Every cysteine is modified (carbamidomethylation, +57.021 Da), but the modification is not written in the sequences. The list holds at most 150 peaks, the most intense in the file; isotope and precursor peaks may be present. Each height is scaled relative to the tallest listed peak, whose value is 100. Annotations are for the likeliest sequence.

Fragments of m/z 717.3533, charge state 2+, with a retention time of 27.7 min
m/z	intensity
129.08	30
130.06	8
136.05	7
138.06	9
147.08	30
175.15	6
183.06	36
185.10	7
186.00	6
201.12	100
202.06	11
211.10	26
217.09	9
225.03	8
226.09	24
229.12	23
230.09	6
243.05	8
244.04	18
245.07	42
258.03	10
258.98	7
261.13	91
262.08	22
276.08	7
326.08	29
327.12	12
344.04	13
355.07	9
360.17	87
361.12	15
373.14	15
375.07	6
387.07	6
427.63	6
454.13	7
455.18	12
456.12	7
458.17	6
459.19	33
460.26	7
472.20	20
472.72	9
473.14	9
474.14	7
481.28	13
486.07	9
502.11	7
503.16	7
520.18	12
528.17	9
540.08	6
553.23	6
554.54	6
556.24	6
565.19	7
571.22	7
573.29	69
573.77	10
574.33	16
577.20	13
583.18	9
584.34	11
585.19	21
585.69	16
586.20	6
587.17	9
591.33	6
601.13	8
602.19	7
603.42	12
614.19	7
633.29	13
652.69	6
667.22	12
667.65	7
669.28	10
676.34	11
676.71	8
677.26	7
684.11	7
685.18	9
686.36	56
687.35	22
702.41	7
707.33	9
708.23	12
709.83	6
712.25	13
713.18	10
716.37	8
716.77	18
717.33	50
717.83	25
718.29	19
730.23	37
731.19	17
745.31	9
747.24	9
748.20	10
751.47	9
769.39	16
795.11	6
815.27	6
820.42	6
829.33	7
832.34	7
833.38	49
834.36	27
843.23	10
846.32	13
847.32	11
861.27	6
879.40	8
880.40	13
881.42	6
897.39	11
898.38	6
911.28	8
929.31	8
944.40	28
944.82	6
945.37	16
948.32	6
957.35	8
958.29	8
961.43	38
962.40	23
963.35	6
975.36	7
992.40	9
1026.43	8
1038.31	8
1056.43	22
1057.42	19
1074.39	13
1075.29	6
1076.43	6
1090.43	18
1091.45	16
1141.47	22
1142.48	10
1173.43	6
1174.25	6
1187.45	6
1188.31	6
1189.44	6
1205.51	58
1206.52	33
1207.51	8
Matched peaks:
129.08,y1-H2O
147.08,y1
201.12,a2
211.10,b2-H2O
229.12,b2
243.05,y2-H2O
244.04,y2-NH3
261.13,y2
326.08,b3-H2O
344.04,b3
360.17,y3
361.12,y3 isotope
455.18,b4-H2O
459.19,y4
460.26,y4 isotope
473.14,b4
481.28,y8^2
556.24,y5-NH3
573.29,y5
583.18,b5-H2O
601.13,b5
603.42,y10^2
686.36,y6
687.35,y6 isotope
708.23,precursor-H2O^2
730.23,b6-H2O
748.20,b6
833.38,y7
834.36,y7 isotope
861.27,b7
944.40,y8-NH3
957.35,b8-H2O
961.43,y8
962.40,y8 isotope
975.36,b8
1056.43,b9-H2O
1074.39,b9
1075.29,b9 isotope
1090.43,y9
1173.43,b10
1187.45,y10-H2O
1205.51,y10
1206.52,y10 isotope
What it could be:
1. EVDEQM(ox)LNVVNK	99%
Elemental formula: C59H100N16O23S
Matched intensity: 50%
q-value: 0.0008
Neutral mass: 1432.692 Da
Stretches of unproven order: E1-V2

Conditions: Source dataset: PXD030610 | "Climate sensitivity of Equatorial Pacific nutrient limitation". Sample details: organism: marine plankton community; material: filtered near-surface seawater particles. The sample was digested using trypsin. MS used: Orbitrap Fusion. Fragment tolerance: 0.5 m/z.